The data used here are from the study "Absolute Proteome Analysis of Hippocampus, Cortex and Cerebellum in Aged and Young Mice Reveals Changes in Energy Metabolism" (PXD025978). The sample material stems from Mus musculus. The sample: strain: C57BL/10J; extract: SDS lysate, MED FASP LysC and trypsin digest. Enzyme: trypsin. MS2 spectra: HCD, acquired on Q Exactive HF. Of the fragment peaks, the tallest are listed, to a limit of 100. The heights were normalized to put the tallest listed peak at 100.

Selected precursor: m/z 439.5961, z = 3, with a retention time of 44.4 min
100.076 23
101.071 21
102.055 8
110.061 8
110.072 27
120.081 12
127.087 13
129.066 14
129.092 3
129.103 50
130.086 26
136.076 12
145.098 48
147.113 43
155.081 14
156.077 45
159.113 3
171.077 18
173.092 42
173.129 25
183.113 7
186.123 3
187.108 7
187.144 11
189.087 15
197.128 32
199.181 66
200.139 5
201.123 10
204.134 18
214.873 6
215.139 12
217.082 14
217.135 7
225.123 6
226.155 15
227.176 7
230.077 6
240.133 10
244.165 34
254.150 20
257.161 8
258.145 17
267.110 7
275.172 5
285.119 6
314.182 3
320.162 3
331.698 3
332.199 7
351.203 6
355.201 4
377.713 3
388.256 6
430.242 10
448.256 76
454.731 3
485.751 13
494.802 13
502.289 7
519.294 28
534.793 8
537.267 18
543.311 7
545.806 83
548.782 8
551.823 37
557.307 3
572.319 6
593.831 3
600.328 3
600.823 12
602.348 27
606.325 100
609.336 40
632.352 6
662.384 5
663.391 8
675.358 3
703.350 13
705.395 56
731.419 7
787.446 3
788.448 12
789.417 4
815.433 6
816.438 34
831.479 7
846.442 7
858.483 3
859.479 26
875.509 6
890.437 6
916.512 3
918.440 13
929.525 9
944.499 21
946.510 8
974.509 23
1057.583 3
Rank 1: IISTQRVMLQK (0.99)
Mods: none | Explained intensity: 25% | Precursor neutral mass: 1315.766 Da | Stretches of unproven order: T4-Q5, R6-V7
Labelled peaks:
147.113,y1 +K
275.172,y2 +Q
388.256,y3 +L
519.294,y4 +M
502.289,y8^2+
545.806,y9^2+ +S
602.348,y10^2+ +I
227.176,b2 +II
543.311,b5 +STQ
929.525,b8 +RVM
129.103,y1-18
130.086,y1-17
257.161,y2-18
258.145,y2-17
593.831,y10-17^2+
199.181,a2
101.071,Imm-Q